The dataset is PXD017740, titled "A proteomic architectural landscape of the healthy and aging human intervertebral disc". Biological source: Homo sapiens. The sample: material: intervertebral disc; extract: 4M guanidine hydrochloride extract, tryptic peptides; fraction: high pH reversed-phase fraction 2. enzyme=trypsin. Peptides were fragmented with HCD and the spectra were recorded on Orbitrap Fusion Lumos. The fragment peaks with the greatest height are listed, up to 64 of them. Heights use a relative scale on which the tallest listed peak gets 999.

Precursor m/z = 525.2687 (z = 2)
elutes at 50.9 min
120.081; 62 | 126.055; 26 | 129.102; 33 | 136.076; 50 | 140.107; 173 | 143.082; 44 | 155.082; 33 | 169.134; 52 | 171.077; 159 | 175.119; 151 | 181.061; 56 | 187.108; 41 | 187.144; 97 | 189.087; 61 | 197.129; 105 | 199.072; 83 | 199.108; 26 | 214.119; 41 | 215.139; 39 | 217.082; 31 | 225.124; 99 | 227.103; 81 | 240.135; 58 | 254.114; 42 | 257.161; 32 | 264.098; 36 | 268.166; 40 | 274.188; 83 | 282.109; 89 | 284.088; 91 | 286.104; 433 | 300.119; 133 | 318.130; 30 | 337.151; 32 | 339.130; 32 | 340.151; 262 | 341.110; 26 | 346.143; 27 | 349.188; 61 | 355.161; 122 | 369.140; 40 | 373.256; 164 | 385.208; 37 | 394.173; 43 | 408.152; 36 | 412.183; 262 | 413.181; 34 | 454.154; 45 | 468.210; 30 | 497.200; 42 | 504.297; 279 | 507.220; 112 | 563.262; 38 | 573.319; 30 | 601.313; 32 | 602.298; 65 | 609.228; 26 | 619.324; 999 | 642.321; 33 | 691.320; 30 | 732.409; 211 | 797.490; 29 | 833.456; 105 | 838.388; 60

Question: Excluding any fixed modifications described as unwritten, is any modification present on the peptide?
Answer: Yes. Modification(s): deamidation on N5.

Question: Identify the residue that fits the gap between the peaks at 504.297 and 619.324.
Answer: Difference 115.027, in line with asparagine (N) with deamidation (residue mass 115.027).

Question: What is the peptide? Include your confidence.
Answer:
* ESTLN[+0.9840]MVVR	firm

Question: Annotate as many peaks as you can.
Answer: 175.119 y1, 187.144 int TL-CO, 189.087 a2, 197.129 int TL-H2O, 199.072 b2-H2O, 215.139 int TL, 217.082 b2, 257.161 y2-NH3, 274.188 y2, 300.119 b3-H2O, 318.130 b3, 346.143 int N[+0.9840]MV, 373.256 y3, 504.297 y4, 602.298 y5-NH3, 619.324 y5, 732.409 y6, 833.456 y7

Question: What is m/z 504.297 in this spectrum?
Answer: The ion y4 accounts for m/z 504.297: the last 4 residues (MVVR), charge 1+.

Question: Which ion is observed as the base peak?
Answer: The signal at m/z 619.324 corresponds to y5, namely the last 5 residues (NMVVR), charge 1+.